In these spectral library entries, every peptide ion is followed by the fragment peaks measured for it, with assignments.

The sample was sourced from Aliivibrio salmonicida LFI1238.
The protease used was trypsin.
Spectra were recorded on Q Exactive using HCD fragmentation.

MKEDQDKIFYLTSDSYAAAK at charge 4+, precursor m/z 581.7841
[173.128, 28] | [175.119, 17] | [187.144, 11] | [197.128, 14] | [200.139, 12] "y2-H2O" |
[201.123, 20] "y2-NH3" | [203.066, 12] | [209.103, 21] | [215.139, 31] | [218.150, 25] "y2" |
[223.108, 13] | [227.103, 11] | [233.165, 87] | [243.134, 11] | [249.160, 100] |
[258.145, 11] | [260.142, 11] "b2" | [261.160, 61] | [277.155, 30] | [283.144, 20] |
[289.187, 26] "y3" | [294.148, 11] | [322.187, 13] | [360.224, 35] "y4" | [382.191, 24] |
[453.227, 17] | [459.738, 11] | [460.240, 14] | [468.240, 25] | [476.291, 18] |
[504.285, 11] | [523.289, 18] "y5" | [561.307, 20] | [610.320, 44] "y6" | [611.844, 22] |
[635.810, 13] | [636.312, 17] | [637.339, 23] | [649.808, 17] "b10 2+" | [664.307, 14] |
[671.386, 14] | [681.818, 16] | [690.348, 19] | [692.853, 11] | [697.890, 11] |
[698.395, 15] | [701.857, 38] | [725.347, 29] "y7" | [730.394, 13] | [733.905, 30] |
[741.380, 12] | [747.298, 11] "b6" | [752.380, 16] | [758.400, 16] | [790.447, 11] |
[805.375, 41] | [812.378, 40] "y8" | [840.444, 30] | [904.444, 68] | [913.427, 18] "y9" |
[919.470, 13] | [1014.584, 39] | [1051.513, 19] | [1085.619, 14]
How sure: secure, 99%